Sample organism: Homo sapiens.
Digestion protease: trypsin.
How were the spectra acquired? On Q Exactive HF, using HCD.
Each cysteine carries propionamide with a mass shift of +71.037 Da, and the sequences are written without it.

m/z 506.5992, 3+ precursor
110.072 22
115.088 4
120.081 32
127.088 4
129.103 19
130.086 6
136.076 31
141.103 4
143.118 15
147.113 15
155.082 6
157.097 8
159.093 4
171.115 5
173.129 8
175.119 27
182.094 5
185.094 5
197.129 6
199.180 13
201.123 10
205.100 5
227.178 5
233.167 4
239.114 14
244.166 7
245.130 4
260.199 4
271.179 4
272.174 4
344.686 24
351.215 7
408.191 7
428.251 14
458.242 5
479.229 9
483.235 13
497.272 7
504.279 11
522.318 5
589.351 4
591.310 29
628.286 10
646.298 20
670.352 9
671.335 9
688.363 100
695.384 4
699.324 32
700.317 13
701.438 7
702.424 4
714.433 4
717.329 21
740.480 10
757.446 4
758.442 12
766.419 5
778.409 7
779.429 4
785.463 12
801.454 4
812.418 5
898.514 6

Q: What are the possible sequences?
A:
1. HTPFYALPSSLER, probability 0.99

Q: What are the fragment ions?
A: 175.119 y1+, 504.279 y4+, 591.310 y5+, 688.363 y6+, 344.686 y6++, 801.454 y7+, 239.114 b2+, 483.235 b4+, 646.298 b5+, 717.329 b6+, 670.352 y6-H2O+, 671.335 y6-NH3+, 628.286 b5-H2O+, 699.324 b6-H2O+, 812.418 b7-H2O+, 157.097 int(PS-CO), 173.129 int(SL-CO), 185.094 int(PS), 201.123 int(SL), 245.130 int(PF), 408.191 int(PFY), 479.229 int(PFYA), 110.072 imm H, 120.081 imm F, 136.076 imm Y

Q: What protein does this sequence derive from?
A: YEATS domain-containing protein 2 (YEATS2, Q9ULM3), residues 394 to 406.

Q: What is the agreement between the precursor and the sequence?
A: Taking 506.5964 as the calculated m/z, the error equals +5.5 ppm.